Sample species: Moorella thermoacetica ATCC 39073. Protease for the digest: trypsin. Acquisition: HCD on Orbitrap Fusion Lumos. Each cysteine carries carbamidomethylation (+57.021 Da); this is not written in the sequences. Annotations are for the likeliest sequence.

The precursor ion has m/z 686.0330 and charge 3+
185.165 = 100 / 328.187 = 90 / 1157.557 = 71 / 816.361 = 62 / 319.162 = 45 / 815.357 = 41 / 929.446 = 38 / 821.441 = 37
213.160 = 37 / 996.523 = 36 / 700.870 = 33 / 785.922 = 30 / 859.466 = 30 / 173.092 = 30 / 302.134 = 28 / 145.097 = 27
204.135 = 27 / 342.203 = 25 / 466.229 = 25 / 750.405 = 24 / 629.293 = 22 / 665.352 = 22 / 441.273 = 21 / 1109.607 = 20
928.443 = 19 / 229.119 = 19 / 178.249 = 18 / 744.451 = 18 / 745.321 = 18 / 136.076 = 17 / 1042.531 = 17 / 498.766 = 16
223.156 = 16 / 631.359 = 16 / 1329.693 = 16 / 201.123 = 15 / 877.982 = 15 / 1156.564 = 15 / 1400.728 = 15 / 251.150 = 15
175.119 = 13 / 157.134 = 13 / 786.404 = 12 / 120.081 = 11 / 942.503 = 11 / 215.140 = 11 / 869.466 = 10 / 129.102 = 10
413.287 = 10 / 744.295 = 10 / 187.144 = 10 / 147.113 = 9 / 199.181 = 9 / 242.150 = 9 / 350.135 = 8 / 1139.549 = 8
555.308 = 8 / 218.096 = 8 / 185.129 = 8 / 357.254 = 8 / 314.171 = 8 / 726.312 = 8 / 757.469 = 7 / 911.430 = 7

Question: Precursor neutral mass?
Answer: 2055.077 Da, from (m/z − 1.00728) × 3.

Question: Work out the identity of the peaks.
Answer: [(175.119, "y1"), (631.359, "y6"), (859.466, "y8"), (996.523, "y9"), (498.766, "y9^2"), (1109.607, "y10"), (555.308, "y10^2"), (1329.693, "y12"), (665.352, "y12^2"), (1400.728, "y13"), (700.870, "y13^2"), (750.405, "y14^2"), (785.922, "y15^2"), (821.441, "y16^2"), (877.982, "y17^2"), (942.503, "y18^2"), (173.092, "b2"), (302.134, "b3"), (869.466, "y17-NH3^2"), (145.097, "a2"), (242.150, "internal AAV"), (314.171, "internal AEL"), (136.076, "Imm-Y")]

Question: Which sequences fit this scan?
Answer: TAELAAVAGYLHDIGNVVSR
Conf.: near certain, 99%

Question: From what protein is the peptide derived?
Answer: Metal dependent phosphohydrolase (Moth_1692, Q2RHU5), residues 59 to 78; the same sequence is also encoded elsewhere (other genes: 2).

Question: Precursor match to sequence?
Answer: We calculate m/z 686.0322, so the error is +1.1 ppm.

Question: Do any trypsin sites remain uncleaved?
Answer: Zero missed sites.

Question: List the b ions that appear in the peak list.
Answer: b2 and b3.